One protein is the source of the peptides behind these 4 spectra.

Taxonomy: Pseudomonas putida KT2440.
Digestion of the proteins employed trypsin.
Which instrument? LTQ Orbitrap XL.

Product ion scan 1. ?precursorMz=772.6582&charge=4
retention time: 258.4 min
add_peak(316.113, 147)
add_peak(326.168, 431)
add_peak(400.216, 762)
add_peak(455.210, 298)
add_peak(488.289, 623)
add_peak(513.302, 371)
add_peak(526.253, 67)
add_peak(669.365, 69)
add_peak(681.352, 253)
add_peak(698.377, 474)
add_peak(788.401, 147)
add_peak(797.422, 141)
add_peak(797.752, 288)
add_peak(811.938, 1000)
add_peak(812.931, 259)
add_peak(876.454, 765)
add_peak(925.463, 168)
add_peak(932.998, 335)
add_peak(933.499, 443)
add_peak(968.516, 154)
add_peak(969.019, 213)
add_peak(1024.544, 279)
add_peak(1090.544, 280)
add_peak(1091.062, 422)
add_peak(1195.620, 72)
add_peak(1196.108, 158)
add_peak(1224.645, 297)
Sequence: LTNAIGQPLDEALEGEVLSIVHHYPMIK (confidence 0.99)
Interpreted peaks:
- internal DEA, 316.113
- internal PLD, 326.168
- b4, 400.216
- internal PLDE, 455.210
- y4, 488.289
- b5, 513.302
- y11++, 669.365
- b7-NH3, 681.352
- b7, 698.377
- y6, 788.401
- y21+++, 797.422
- y21+++ 13C, 797.752
- y14++, 811.938
- y15++, 876.454
- y7, 925.463
- y16++, 932.998
- y16++ 13C, 933.499
- y17++, 968.516
- y17++ 13C, 969.019
- y8, 1024.544
- y19++, 1090.544
- y21++, 1195.620
- y10, 1224.645

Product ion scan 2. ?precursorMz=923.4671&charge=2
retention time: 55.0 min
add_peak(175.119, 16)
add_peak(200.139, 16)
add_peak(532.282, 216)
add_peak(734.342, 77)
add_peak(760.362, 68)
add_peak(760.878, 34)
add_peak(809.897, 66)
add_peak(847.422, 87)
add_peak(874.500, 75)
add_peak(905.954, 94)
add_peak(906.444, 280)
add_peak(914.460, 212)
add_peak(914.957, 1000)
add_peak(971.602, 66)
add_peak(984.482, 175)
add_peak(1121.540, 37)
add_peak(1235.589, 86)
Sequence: QVVNGLNHHLSDTQQR (confidence 0.99)
Interpreted peaks:
- y1, 175.119
- a2, 200.139
- y4, 532.282
- y6, 734.342
- y13++, 760.362
- y14++, 809.897
- y7, 847.422
- p-H2O++, 914.460
- p-NH3++, 914.957
- y8, 984.482
- y9, 1121.540
- y10, 1235.589

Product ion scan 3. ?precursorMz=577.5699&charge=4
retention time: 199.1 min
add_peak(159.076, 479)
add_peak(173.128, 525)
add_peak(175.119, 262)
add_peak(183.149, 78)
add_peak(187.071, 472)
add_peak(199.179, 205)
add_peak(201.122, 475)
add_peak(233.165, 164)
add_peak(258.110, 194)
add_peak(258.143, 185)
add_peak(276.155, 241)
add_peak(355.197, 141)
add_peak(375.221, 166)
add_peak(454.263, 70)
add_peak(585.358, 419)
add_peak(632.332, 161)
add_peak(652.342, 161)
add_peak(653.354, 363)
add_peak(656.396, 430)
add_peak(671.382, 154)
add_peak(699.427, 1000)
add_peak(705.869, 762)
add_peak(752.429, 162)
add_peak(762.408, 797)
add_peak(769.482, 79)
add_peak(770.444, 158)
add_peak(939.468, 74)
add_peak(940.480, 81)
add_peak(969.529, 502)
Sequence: LSATVQALLFENNHLAPIVEK (confidence 0.99)
Interpreted peaks:
- internal SA, 159.076
- a2, 173.128
- b2, 201.122
- y2-H2O, 258.143
- y2, 276.155
- b4-H2O, 355.197
- y3, 375.221
- b5-H2O, 454.263
- y5, 585.358
- y11++, 632.332
- b7-H2O, 653.354
- y6, 656.396
- b7, 671.382
- y12++, 705.869
- y13++, 762.408
- y7, 769.482

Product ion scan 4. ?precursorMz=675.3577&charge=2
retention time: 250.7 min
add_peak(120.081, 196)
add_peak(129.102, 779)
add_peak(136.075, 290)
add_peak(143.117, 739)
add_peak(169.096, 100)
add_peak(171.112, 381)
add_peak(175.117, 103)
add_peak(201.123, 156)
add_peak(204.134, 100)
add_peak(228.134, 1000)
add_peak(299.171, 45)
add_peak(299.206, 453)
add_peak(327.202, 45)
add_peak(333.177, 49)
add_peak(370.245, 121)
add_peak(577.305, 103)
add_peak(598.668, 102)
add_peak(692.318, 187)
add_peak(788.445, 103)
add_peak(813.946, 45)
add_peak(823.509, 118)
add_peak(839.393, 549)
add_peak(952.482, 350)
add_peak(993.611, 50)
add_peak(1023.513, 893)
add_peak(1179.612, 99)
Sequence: GLGVALFDMLEGK (confidence 0.99)
Interpreted peaks:
- imm(F), 120.081
- y1-H2O, 129.102
- a2, 143.117
- b2, 171.112
- y2, 204.134
- b3, 228.134
- a4, 299.206
- b4, 327.202
- y3, 333.177
- y5, 577.305
- y6, 692.318
- y7, 839.393
- y8, 952.482
- y9, 1023.513
- y11, 1179.612

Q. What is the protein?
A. Mannosyltransferase (PP_1780, Q88LZ6).